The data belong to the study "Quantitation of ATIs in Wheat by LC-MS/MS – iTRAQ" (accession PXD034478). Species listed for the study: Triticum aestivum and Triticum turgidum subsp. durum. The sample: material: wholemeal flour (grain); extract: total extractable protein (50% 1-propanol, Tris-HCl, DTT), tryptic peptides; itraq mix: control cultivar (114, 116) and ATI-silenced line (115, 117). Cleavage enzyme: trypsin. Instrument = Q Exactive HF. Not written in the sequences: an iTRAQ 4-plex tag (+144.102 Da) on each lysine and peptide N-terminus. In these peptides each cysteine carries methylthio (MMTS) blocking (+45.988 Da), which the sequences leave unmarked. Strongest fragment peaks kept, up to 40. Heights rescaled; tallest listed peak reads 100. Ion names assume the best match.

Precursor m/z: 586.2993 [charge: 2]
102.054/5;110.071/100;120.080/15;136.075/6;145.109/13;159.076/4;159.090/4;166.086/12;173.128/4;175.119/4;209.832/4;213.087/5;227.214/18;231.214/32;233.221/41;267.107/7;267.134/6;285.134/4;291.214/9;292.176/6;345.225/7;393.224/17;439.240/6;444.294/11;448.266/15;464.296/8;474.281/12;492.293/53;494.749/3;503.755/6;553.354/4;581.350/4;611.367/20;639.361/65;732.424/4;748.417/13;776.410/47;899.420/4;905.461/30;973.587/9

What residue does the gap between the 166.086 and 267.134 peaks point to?
Spacing 101.048 -> threonine (T), residue mass 101.048.

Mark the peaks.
{"166.086": "y1", "267.134": "y2", "292.176": "b1", "393.224": "b2", "492.293": "b3", "639.361": "b4", "776.410": "b5", "905.461": "b6", "503.755": "b7²⁺", "474.281": "b3-H2O", "494.749": "b7-H2O²⁺", "464.296": "a3", "611.367": "a4", "267.107": "internal HE", "285.134": "internal FH", "102.054": "Imm-E", "110.071": "Imm-H", "120.080": "Imm-F", "145.109": "tag ion"}

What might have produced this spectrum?
FTVFHETF
Probability: 99%
Other possibilities: none

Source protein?
Alanine aminotransferase 2 (TRITD_1Av1G031790, A0A9R0USJ4, Triticum turgidum), residues 473 to 480; it is shared, with other genes numbering 3.

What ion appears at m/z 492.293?
m/z: 492.293 | Ion: b3 | Description: the first 3 residues (FTV), charge 1+

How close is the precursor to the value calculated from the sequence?
Calculated m/z: 586.2988; error: +0.8 ppm.